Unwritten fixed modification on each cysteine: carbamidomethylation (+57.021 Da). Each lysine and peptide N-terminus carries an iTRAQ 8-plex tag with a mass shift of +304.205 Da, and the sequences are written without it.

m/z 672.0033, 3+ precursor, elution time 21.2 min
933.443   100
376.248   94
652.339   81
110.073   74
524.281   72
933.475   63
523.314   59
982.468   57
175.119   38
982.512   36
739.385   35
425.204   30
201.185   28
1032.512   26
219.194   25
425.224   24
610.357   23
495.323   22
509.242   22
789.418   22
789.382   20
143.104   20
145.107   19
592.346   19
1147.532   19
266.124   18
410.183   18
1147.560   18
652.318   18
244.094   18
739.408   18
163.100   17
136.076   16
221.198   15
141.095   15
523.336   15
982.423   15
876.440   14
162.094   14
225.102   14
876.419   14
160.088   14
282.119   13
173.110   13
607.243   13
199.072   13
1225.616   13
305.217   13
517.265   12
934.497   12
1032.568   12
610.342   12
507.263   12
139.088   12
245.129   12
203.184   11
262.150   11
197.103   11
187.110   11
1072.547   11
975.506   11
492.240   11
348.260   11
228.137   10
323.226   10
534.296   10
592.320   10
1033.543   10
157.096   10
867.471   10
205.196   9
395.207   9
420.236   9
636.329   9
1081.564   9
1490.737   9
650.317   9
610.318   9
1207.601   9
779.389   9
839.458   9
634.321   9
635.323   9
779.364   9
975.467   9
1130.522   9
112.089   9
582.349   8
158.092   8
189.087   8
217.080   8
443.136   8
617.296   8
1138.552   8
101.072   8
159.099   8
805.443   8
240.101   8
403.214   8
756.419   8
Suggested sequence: AFSEQDVGSHQVYSR (99%)
Elemental formula: C80[13C]7H132N25[15N]O29
Theoretical neutral mass: 2012.9859 Da
Matched intensity: 53%
Bond coverage: 13 of 14
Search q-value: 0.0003
Protein match: CD34 molecule (CD34, A0ABI7W8G8)
Position in protein: 295-309
Organism: Felis catus
Measured neutral mass: 2012.988 Da
Residues the ladder does not order: V12-Y13
Assignments: 933.44: y8 | 376.25: b1 | 652.34: y5 | 110.07: immonium H | 524.28: y4 | 523.31: b2 | 982.47: b6 | 175.12: y1 | 739.39: b4 | 1032.51: y9 | 610.36: b3 | 495.32: a2 | 592.35: b3-H2O | 266.12: HQ internal | 1147.56: y10 | 244.09: QD internal | 136.08: immonium Y | 876.44: y7 | 282.12: GSH internal | 199.07: SE-H2O internal | 1225.62: b9 | 507.26: y4-NH3 | 245.13: y2-NH3 | 262.15: y2 | 348.26: a1 | 157.10: VG internal | 395.21: y6++ | 1081.56: b7 | 1490.74: b11 | 1207.60: b9-H2O | 634.32: y5-H2O | 635.32: y5-NH3 | 1130.52: y10-NH3 | 582.35: a3 | 158.09: y1-NH3 | 189.09: SE-CO internal | 217.08: SE internal | 1138.55: b8 | 101.07: immonium Q

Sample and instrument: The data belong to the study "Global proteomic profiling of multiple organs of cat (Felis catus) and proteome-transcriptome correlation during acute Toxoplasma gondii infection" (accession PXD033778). The sample originates from Felis catus. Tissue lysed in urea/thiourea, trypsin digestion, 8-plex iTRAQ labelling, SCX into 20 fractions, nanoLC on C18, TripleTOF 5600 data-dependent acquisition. Sample conditions: time: 7 days post-infection. Enzymatic digestion was performed using trypsin. Run on TripleTOF 5600.